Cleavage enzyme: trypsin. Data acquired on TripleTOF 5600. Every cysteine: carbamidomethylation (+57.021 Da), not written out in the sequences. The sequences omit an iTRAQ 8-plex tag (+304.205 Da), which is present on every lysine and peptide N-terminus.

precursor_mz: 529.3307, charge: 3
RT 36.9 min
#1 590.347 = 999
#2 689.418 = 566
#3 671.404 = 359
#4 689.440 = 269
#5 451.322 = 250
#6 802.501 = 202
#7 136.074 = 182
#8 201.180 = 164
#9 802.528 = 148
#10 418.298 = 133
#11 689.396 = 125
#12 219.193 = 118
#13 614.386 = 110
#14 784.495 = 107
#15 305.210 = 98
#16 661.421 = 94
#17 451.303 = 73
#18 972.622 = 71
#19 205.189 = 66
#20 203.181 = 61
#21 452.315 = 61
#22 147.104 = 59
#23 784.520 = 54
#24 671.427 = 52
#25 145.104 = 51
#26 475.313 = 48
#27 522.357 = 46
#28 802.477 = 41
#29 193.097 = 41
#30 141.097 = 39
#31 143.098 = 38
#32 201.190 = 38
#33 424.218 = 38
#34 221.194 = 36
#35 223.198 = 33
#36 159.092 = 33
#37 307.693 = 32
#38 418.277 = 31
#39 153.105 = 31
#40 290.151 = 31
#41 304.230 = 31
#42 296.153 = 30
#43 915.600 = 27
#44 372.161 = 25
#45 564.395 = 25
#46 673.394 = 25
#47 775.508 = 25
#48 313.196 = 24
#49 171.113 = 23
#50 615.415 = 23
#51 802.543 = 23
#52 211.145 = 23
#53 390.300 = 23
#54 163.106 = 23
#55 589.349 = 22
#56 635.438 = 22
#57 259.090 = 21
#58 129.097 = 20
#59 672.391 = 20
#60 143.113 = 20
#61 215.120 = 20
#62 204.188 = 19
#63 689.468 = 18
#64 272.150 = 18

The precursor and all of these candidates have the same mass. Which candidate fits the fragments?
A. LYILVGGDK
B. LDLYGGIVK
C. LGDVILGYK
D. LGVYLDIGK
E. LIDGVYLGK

C. Matched b and y ions stand at 2 for A, 2 for B, 11 for C, 3 for D and 4 for E.

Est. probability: 99%
Fragment annotation:
590.347,b3
689.418,b4
671.404,y3
451.322,y1
802.501,b5
136.074,imm Y
418.298,b1
614.386,y2
784.495,y4
661.421,a4
972.622,b7
475.313,b2
307.693,y2++
171.113,int. LG
390.300,a1